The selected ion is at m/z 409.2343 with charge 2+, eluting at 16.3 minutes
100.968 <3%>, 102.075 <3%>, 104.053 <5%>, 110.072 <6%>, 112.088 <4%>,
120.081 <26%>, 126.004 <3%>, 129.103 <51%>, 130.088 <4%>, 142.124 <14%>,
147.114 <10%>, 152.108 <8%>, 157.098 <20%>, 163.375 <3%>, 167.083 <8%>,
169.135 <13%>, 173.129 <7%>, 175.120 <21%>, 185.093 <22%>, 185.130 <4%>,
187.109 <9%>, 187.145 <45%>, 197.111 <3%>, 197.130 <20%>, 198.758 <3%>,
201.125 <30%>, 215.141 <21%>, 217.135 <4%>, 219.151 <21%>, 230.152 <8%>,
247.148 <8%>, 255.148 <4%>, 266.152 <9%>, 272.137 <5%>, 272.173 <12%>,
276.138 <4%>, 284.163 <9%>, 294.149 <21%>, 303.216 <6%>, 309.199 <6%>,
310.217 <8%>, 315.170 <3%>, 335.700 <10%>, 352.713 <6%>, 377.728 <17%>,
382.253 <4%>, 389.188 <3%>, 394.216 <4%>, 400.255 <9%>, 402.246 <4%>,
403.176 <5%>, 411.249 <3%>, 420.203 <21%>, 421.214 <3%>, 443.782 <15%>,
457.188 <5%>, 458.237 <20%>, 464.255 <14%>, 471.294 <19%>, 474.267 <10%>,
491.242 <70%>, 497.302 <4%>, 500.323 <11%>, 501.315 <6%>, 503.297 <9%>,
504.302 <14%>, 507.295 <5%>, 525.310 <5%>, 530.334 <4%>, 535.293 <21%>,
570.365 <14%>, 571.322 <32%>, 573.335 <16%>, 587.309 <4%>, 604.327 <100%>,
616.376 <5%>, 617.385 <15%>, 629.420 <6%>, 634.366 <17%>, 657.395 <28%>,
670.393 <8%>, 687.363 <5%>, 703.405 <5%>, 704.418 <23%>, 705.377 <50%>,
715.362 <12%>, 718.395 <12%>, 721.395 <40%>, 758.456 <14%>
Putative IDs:
  VFLGEPR (90%)
Error: +5.7 ppm; Bond coverage: 5 of 6; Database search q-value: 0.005; Protein: Alanine racemase (DEACI_0852, A0A8S0X3L7); Taxon: Acididesulfobacillus acetoxydans; Observed mass: 816.454 Da
Matched peaks:
- 112.09: R-NH3 immonium
- 120.08: F immonium
- 175.12: y1
- 219.15: a2
- 247.15: b2
- 255.15: y2-NH3
- 272.17: y2
- 458.24: y4
- 571.32: y5
- 718.40: y6

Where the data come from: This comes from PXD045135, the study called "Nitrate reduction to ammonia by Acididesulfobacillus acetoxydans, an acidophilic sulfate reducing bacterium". The material is from Acididesulfobacillus acetoxydans. The sample: strain: DSM 29876; material: cells; medium: anoxic basal medium with glycerol and yeast extract; time: mid-exponential phase; treatment: sulfate as electron acceptor (20 mM sulfate). Protease for the digest: trypsin. The fragmentation method was HCD, and the measurements were made on Orbitrap Exploris 480.